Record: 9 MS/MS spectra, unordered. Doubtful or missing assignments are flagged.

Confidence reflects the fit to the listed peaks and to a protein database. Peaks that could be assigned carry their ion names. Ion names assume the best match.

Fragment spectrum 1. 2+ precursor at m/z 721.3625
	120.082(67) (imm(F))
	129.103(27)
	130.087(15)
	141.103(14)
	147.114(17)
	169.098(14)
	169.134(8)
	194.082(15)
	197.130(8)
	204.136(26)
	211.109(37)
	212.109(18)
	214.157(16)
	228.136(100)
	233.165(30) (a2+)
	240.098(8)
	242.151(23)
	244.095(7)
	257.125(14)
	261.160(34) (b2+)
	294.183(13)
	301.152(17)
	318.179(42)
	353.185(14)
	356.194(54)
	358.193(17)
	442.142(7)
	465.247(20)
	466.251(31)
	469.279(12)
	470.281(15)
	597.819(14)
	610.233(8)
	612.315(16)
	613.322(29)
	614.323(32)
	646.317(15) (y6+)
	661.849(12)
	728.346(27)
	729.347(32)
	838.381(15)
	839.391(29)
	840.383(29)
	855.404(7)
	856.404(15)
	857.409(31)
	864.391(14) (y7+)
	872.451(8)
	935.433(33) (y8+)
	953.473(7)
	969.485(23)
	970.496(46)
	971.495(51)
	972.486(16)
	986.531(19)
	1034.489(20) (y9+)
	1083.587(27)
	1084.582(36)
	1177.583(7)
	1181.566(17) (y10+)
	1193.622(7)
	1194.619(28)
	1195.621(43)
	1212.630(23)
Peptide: IFFVAW[+31.9898]SPDTAR (uncertain)

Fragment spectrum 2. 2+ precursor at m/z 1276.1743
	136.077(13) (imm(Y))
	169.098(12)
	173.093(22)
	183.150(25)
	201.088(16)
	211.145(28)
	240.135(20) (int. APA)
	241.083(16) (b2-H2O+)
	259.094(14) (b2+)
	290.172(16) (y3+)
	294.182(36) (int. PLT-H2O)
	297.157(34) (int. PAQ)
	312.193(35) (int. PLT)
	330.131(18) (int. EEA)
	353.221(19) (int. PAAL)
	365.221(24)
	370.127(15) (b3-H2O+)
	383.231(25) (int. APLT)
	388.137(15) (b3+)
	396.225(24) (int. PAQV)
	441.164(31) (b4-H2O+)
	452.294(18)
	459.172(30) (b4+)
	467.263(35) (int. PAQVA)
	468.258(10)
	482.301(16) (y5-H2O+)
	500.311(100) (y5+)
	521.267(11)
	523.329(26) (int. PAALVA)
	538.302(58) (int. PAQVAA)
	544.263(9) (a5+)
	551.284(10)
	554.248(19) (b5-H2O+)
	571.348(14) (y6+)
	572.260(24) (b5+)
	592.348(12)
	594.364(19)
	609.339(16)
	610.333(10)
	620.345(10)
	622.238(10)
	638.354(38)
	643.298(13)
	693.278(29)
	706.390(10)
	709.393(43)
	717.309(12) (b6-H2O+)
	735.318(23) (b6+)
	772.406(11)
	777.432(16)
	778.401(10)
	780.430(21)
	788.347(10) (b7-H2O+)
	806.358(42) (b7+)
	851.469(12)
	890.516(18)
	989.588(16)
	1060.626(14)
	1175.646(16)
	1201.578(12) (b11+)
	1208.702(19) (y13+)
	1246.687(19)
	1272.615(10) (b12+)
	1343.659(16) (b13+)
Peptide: EEEAIYAPAQVAAPAALVADAPLTAV (probable)

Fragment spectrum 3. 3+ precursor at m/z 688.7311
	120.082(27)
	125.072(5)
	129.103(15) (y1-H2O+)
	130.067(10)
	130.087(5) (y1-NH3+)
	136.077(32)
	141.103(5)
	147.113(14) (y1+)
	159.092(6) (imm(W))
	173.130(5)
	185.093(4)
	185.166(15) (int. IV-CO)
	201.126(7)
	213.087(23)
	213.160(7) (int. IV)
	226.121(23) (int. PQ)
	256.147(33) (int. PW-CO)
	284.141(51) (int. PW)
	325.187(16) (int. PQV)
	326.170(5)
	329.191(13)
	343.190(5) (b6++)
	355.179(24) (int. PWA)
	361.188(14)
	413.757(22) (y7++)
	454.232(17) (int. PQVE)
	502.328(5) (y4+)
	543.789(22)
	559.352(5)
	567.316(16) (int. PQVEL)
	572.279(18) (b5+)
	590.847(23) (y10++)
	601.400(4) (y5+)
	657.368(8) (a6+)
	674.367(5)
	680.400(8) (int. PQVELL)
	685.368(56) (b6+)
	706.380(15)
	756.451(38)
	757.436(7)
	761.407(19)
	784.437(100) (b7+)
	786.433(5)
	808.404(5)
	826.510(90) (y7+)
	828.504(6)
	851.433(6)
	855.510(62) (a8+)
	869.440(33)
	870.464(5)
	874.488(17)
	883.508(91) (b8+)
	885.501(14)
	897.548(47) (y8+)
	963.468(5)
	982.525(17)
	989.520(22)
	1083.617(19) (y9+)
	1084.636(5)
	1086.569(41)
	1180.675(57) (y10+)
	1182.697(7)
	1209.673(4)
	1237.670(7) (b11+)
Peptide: TREQGIVVPWAPQVELLK as its M+1 isotope (secure)

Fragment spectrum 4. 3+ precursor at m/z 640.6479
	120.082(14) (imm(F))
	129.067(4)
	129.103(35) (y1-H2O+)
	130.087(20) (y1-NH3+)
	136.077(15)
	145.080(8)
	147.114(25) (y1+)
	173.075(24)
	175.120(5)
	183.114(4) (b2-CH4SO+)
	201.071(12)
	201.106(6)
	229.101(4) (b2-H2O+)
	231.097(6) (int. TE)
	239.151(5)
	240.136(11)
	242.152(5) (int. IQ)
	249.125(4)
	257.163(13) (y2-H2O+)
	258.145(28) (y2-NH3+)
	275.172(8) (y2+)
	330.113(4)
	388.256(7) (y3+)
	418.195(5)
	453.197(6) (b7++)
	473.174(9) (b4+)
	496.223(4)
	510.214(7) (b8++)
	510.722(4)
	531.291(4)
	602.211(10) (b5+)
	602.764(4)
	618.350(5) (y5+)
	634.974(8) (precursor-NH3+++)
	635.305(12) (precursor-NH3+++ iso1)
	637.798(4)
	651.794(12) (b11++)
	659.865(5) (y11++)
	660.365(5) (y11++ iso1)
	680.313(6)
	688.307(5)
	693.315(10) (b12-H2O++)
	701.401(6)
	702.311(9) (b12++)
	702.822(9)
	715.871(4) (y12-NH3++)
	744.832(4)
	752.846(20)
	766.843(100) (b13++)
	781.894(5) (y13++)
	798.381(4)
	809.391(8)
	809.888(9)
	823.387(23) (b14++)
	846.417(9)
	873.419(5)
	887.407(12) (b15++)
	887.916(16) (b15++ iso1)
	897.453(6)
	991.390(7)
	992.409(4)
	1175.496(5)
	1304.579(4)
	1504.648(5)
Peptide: M[+15.9949]VE[-18.0106]DEFRNPSVTEIQK (outside chance)

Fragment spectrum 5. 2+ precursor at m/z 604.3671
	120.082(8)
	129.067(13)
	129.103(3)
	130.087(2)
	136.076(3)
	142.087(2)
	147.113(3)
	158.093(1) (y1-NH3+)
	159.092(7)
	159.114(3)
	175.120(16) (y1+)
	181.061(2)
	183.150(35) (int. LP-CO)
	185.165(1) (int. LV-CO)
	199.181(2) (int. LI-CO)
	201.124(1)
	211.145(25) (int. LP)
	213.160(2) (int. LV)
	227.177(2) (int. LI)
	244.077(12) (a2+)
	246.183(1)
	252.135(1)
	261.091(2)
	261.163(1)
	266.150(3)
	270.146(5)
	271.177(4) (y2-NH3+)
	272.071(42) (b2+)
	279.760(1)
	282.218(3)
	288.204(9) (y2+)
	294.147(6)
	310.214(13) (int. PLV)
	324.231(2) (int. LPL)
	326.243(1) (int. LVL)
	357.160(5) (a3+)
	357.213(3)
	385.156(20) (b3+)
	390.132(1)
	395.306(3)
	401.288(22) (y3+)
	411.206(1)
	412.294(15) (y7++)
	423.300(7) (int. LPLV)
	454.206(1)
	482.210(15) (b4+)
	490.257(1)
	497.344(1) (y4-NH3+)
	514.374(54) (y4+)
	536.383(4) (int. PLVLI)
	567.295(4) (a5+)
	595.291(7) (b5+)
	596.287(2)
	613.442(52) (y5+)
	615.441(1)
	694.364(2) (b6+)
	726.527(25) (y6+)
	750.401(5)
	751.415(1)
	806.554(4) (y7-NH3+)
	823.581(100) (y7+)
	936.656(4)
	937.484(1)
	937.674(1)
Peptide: [-18.0106]-EC[+57.0215]LPLVLIIR (favoured)

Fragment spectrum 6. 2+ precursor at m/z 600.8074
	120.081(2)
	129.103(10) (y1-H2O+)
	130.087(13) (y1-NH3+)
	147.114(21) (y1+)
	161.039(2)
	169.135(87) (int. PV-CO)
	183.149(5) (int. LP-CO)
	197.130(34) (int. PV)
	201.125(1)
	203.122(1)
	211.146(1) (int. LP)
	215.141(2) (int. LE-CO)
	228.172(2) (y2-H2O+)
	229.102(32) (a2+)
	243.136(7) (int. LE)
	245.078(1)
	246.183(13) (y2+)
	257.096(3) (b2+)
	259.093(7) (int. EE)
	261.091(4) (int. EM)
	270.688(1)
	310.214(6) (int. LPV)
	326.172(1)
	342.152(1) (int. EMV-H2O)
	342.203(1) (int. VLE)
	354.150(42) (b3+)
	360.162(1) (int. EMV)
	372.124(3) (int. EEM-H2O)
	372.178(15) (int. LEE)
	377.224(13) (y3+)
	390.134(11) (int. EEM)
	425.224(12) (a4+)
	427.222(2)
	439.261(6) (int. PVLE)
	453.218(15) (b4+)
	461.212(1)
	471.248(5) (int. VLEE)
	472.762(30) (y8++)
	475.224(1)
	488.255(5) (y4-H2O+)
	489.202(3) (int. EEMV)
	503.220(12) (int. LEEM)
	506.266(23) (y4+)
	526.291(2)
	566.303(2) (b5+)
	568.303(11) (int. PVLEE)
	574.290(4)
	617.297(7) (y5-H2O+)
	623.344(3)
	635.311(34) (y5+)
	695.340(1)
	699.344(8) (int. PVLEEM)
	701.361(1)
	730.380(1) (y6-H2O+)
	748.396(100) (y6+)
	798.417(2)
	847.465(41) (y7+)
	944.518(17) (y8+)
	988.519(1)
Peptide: C[+39.9949]LPVLEEMVK (favoured)

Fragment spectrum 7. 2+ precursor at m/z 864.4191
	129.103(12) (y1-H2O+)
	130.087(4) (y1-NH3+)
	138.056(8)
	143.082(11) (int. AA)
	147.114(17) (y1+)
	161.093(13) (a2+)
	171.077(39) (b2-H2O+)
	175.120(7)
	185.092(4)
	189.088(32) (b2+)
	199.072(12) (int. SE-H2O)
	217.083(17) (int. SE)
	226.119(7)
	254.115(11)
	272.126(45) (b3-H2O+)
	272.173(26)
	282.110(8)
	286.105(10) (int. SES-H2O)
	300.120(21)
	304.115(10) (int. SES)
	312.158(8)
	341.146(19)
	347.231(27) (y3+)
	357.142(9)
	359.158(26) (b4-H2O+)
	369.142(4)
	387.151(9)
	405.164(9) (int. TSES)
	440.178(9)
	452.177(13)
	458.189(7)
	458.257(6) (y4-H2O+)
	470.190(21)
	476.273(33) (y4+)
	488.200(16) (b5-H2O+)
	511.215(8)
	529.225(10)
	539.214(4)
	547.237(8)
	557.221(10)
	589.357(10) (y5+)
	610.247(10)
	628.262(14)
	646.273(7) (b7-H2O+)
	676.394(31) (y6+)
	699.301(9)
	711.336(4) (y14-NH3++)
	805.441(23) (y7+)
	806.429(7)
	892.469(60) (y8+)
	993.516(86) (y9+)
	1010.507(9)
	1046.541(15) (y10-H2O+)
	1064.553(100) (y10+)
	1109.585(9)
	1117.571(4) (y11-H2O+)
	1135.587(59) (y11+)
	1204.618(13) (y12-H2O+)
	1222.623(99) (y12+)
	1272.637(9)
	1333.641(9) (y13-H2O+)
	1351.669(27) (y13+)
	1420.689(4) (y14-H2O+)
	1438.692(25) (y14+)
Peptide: STTSESAATSESIESLK (secure)

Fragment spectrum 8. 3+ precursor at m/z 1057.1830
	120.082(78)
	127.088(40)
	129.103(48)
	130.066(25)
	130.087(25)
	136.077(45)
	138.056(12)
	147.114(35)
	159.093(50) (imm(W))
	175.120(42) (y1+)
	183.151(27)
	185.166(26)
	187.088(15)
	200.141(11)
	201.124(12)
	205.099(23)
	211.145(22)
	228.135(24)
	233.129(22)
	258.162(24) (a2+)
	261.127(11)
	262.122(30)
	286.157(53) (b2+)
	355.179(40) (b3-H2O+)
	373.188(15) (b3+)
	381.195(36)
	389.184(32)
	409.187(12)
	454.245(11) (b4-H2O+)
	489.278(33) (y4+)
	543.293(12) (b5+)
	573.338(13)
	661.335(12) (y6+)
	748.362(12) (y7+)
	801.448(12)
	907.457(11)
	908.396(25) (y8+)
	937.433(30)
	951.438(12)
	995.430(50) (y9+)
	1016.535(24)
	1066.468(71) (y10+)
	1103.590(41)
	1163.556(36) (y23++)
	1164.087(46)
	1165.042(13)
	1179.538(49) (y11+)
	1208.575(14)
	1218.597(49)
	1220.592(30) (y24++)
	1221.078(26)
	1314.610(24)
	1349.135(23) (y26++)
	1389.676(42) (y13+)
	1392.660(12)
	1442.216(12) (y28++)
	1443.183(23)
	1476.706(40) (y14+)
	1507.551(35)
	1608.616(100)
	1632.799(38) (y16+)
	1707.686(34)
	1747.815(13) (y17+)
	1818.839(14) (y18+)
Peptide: VWSVAWNPVSSHADGVSPILASC[+57.0215]SGDNTVR as its M+1 isotope (secure)

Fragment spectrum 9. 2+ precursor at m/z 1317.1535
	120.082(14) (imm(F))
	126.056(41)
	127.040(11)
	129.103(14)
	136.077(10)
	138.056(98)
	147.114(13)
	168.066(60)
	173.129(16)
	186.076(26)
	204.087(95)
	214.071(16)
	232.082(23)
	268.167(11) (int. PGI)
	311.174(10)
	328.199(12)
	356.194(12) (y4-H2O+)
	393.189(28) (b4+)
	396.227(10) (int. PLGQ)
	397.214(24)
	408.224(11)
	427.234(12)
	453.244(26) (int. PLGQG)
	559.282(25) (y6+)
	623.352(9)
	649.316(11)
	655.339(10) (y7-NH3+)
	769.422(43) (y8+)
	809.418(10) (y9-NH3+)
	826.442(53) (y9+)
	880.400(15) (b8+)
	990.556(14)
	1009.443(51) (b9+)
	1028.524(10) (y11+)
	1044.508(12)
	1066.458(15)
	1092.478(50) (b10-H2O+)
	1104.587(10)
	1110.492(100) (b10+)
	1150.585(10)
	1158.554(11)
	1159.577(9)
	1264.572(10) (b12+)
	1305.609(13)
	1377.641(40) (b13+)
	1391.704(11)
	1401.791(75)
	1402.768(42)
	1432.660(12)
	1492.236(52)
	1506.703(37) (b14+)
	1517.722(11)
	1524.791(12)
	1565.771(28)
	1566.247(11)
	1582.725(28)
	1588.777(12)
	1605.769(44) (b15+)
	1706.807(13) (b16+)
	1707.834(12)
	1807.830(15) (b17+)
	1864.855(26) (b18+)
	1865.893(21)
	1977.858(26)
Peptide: TPGHPENFETPGIEVTTGPLGQGIAN (probable)

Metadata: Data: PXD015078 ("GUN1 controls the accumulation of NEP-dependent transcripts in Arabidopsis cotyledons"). Sampled organism(s): Arabidopsis thaliana. Digestion was done with trypsin. Instrument used: Q Exactive.